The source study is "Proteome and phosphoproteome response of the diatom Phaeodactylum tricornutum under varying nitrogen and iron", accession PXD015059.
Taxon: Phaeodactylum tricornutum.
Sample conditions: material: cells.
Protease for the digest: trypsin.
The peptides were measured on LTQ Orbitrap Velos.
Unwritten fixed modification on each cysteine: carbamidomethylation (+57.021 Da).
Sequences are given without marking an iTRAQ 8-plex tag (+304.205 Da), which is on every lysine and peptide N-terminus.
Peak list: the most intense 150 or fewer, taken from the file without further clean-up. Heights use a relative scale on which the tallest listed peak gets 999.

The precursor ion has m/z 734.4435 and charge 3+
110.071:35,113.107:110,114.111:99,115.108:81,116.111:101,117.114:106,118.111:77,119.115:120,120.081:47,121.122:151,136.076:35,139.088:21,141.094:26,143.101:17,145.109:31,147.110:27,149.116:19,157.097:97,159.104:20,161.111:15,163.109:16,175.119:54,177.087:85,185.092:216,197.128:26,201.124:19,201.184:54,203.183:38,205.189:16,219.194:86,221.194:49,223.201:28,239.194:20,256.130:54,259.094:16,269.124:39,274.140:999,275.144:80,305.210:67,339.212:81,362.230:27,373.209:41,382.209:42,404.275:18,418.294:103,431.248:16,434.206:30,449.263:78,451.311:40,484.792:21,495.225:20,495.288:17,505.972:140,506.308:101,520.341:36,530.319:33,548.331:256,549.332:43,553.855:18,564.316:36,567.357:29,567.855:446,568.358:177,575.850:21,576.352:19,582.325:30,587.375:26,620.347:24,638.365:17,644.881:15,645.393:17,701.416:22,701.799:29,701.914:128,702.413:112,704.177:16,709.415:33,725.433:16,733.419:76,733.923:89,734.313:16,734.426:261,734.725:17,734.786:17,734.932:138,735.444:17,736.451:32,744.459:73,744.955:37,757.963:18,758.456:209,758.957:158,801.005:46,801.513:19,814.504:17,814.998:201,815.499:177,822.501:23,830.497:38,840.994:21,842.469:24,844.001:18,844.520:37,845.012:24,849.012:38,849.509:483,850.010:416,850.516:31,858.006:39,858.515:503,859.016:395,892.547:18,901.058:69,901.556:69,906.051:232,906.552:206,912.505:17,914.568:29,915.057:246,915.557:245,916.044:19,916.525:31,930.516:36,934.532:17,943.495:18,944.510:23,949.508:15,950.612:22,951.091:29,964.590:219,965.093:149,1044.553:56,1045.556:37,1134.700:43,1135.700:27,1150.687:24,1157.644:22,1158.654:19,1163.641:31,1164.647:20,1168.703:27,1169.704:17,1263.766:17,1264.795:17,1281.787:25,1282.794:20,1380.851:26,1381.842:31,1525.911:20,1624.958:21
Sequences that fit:
- GSVPGKPGNLLSIVPSA | confident
Elemental formula: C85[13C]14H169N25[15N]2O28
Monoisotopic mass: 2200.3041 Da
Precursor error: +2.1 ppm
Bonds covered: 13 of 16
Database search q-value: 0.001
Protein: Large ribosomal subunit protein uL3c (rpl3, A0T0H8)
Neutral mass: 2200.309 Da
Order not fixed by the main ion series: G5-K6, P7-G8, S16-A17
Identified fragments: 177.087: y2 | 274.140: y3 | 373.209: y4 | 362.230: b1 | 449.263: b2 | 548.331: b3 | 645.393: b4 | 1134.700: b6 | 567.855: b6^2 | 644.881: b8^2 | 701.914: b9^2 | 758.456: b10^2 | 814.998: b11^2 | 858.515: b12^2 | 915.057: b13^2 | 964.590: b14^2 | 256.130: y3-H2O | 431.248: b2-H2O | 530.319: b3-H2O | 849.509: b12-H2O^2 | 906.051: b13-H2O^2 | 520.341: a3 | 157.097: internal PS-CO | 185.092: internal PS | 197.128: internal VP | 201.124: internal LS | 269.124: internal PGN | 382.209: internal PGNL | 495.288: internal PGNLL | 582.325: internal PGNLLS | 305.210: whole tag | 113.107: tag reporter | 114.111: tag reporter | 115.108: tag reporter | 116.111: tag reporter | 117.114: tag reporter | 118.111: tag reporter | 119.115: tag reporter | 121.122: tag reporter | 275.144: y3 iso1 | 549.332: b3 iso1 | 568.358: b6^2 iso1 | 702.413: b9^2 iso1 | 758.957: b10^2 iso1 | 815.499: b11^2 iso1 | 850.010: b12-H2O^2 iso1 | 850.516: b12-H2O^2 iso2 | 859.016: b12^2 iso1 | 906.552: b13-H2O^2 iso1 | 915.557: b13^2 iso1 | 965.093: b14^2 iso1 | 1135.700: b6 iso1